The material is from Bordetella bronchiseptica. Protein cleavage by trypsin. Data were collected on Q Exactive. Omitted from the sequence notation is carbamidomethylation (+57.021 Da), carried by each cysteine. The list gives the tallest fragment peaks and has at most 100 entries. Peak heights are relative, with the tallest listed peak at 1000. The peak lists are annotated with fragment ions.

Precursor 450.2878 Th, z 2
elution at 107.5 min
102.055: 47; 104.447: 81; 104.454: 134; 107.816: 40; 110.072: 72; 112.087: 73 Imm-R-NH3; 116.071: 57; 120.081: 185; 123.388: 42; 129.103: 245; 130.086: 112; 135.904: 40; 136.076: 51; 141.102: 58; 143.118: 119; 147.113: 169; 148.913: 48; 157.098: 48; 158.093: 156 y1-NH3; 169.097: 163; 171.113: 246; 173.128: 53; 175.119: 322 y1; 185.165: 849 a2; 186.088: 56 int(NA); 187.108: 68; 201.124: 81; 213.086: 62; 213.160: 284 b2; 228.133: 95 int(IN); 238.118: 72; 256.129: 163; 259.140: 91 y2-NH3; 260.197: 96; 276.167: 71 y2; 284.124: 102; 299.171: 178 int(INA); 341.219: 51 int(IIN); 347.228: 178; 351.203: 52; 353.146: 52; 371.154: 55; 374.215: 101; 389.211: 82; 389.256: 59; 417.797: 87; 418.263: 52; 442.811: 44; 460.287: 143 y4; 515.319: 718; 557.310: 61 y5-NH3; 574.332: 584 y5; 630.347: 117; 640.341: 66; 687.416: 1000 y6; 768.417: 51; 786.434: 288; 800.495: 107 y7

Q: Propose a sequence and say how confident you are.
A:
- VIINALTR [0.99]
Probably co-isolated: LGVDPASLK (2+, m/z 450.26): y1 147.113, b2 171.113, y2 260.197, y3 347.228, y4 418.263, y5 515.319, y6 630.347, y8 786.434